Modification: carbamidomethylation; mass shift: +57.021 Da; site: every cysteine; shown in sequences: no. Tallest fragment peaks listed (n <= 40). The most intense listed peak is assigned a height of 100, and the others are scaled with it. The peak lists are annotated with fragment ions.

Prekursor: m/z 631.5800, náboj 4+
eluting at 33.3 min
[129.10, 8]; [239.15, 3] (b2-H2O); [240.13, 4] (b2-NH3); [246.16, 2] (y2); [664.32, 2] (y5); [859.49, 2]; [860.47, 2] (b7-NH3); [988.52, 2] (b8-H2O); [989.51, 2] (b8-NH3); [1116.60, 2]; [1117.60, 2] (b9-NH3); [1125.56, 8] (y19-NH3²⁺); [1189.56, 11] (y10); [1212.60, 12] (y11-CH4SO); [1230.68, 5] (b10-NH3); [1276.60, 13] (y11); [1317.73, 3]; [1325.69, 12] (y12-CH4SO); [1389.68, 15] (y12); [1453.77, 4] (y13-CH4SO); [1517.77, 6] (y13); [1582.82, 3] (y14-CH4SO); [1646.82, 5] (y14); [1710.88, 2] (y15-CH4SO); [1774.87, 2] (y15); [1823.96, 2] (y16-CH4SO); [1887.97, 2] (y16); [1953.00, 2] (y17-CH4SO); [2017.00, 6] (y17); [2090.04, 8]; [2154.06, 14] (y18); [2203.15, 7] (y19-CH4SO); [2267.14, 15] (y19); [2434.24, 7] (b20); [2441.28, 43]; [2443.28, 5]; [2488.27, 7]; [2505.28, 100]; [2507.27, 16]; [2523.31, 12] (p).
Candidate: QKLHELQEKLSPLGEEM[Oxidation]RDRA
Reliability: very high
Mods: oxidation on M17
Molecular formula: C106H179N33O36S
Calculated mass: 2522.2911 Da
Mass error: -0.1 ppm
Cleavages seen: 13 of 20
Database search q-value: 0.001
From protein: Apolipoprotein A-I (APOA1, P02647)
Organism: Homo sapiens
Observed mass: 2522.291 Da
Residues whose order the peaks leave open: Q1-K2, P12-E16, M17-D19

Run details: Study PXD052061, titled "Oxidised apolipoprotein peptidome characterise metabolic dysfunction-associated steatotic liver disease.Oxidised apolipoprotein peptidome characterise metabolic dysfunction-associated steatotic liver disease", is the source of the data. The origin of the sample is Homo sapiens. Sample details: material: serum. No digest: the peptides were measured without adding a protease. These spectra were measured on Q Exactive.